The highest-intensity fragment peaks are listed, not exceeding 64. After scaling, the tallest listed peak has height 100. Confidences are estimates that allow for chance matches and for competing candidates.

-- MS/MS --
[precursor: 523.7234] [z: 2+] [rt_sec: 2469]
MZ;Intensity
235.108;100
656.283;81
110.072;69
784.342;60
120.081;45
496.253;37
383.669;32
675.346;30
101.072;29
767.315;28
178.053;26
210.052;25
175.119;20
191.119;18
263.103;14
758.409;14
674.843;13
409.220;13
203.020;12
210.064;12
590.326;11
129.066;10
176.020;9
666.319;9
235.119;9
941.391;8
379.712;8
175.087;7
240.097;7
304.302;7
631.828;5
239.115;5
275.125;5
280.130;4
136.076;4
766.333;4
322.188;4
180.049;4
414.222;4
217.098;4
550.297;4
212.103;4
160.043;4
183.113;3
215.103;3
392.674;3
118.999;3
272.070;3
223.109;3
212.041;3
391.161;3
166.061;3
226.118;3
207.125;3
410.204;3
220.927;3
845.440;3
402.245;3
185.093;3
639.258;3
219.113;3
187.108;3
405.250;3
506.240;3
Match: DFQC(+57.02)SSFR (prob. 0.99)
Modifications: carbamidomethylation on C4
Calculated monoisotopic mass: 1045.4287 Da
Error: +3.4 ppm
Intensity explained: 54%
Bond coverage: 6 of 7
Source protein: Zinc finger protein 566 (ZNF566, Q969W8)
Position in protein: 112-119
Species: Homo sapiens
Ions assigned: 101.07 -> Imm-Q, 120.08 -> Imm-F, 175.12 -> y1, 235.11 -> a2, 263.10 -> b2, 322.19 -> y2, 383.67 -> y6-H2O²⁺, 391.16 -> b3, 392.67 -> y6²⁺, 409.22 -> y3, 496.25 -> y4, 639.26 -> y5-NH3, 656.28 -> y5, 766.33 -> y6-H2O, 767.32 -> y6-NH3, 784.34 -> y6

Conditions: The sample is from Homo sapiens. Sample conditions: strain: U2OS; material: cells; method: Q Exactive HF. Digestion of the proteins employed trypsin. These are HCD spectra.